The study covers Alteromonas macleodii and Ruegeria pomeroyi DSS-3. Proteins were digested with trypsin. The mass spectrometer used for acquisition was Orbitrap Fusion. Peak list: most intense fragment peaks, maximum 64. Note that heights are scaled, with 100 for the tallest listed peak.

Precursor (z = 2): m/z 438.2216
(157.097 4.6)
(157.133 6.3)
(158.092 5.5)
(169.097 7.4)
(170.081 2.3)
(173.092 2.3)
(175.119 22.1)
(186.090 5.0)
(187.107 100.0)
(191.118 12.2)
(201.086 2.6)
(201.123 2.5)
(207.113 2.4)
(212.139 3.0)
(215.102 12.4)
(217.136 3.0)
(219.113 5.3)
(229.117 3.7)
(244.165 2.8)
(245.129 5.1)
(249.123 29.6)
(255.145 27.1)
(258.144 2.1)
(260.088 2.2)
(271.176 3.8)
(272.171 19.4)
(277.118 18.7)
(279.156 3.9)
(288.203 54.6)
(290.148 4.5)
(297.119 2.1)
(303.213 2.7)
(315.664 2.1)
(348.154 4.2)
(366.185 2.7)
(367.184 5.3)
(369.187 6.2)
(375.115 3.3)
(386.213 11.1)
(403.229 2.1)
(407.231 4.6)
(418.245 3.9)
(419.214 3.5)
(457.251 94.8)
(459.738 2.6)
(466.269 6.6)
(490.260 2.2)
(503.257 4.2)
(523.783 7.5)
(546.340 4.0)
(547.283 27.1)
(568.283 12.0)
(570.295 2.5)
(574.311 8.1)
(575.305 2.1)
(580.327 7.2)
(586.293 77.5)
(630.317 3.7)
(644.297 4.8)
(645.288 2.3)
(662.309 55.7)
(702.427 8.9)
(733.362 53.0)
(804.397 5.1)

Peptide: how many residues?
The peptide has 8 residues.

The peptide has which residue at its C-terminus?
R, arginine.

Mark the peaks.
y1-NH3 158.09
int(EA-CO) 173.09
y1 175.12
int(AF-CO) 191.12
int(EA) 201.09
int(AF) 219.11
int(FE-CO) 249.12
y2-NH3 255.15
y2 272.17
int(FE) 277.12
b3 290.15
int(AFE) 348.15
y6++ 367.18
y3-NH3 369.19
y3 386.21
y4 457.25
y5-H2O 568.28
y5 586.29
y6 733.36
y7 804.40

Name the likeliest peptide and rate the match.
  AAFEANPR [99%]
Apparently also in the isolation window: DVDGSDLR (2+, m/z 438.71): b2 215.10, y2 288.20, y3 403.23, y4 490.26, y5 547.28, y6 662.31